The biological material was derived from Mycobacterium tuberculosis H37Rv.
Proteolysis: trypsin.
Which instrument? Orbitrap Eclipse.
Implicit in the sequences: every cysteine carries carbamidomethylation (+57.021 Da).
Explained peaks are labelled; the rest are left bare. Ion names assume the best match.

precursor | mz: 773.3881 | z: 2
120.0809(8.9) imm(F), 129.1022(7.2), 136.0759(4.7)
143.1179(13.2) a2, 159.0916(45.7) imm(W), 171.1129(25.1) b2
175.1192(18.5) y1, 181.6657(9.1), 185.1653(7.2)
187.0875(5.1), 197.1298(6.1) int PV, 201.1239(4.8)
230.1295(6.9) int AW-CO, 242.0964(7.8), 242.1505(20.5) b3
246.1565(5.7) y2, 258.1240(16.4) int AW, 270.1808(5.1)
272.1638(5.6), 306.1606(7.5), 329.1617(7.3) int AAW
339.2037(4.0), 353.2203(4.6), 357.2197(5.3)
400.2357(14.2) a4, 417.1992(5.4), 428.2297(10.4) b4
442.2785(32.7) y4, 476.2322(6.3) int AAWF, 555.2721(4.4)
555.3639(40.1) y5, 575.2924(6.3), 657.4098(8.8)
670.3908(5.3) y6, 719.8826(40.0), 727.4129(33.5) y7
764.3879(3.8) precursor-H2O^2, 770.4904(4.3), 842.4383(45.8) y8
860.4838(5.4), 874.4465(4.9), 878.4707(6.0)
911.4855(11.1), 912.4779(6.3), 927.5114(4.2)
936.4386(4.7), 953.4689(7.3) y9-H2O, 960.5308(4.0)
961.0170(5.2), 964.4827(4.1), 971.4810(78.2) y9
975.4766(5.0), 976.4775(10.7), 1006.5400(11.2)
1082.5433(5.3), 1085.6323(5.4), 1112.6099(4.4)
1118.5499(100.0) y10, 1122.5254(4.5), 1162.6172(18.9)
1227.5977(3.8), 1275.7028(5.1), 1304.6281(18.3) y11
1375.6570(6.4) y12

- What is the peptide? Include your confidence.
  * VAAWFEDGDLPVAR (99%)

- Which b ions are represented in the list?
  b2, b3 and b4.

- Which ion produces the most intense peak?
  The m/z 1118.5499 peak is y10, meaning the last 10 residues (FEDGDLPVAR), charge 1+.

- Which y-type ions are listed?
  y1, y2, y4, y5, y6, y7, y8, y9, y10, y11 and y12.